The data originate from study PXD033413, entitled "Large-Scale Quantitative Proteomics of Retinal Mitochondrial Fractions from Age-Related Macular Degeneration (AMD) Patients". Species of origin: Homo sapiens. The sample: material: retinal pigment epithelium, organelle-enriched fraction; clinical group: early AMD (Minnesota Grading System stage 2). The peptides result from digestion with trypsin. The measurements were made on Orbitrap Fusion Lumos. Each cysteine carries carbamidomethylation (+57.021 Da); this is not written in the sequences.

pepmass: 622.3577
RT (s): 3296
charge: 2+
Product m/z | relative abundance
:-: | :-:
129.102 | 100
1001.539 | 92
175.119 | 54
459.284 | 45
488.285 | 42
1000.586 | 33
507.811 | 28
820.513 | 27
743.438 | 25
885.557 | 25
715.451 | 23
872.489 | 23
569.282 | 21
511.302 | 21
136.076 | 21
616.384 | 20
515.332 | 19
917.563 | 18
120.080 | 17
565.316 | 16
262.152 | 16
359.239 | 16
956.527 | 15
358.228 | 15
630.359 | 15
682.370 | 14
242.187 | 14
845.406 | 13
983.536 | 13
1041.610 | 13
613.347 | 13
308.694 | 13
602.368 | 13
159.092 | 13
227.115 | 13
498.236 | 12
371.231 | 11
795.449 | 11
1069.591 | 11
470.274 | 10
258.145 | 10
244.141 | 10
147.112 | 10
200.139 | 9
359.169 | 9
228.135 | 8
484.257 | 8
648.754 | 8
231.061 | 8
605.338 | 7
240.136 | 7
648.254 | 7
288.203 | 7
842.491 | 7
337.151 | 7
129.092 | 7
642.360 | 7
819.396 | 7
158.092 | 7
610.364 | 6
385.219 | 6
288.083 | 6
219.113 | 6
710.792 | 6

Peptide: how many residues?
Residue count: 11.

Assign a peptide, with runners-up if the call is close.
{"SRDGLLTVNLR": "99%"}

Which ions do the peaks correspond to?
- 175.119: y1
- 1000.586: y9
- 885.557: y8
- 715.451: y6
- 956.527: b9
- 358.228: y6^2+
- 983.536: y9-NH3
- 1041.610: a10
- 613.347: prec-H2O^2+
- 602.368: y5
- 227.115: b2-NH3
- 1069.591: b10
- 244.141: b2
- 359.169: b3
- 288.203: y2
- 642.360: b6
- 158.092: y1-NH3
- 385.219: y3-NH3

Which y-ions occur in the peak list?
y1, y2, y5, y6, y8 and y9.

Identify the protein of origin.
Pleckstrin homology domain-containing family B member 1 (PLEKHB1, Q9UF11), residues 91 to 101.

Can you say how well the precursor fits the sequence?
Since the calculated m/z is 622.3595, the error works out to -2.9 ppm.

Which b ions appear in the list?
b2, b3, b6, b9 and b10.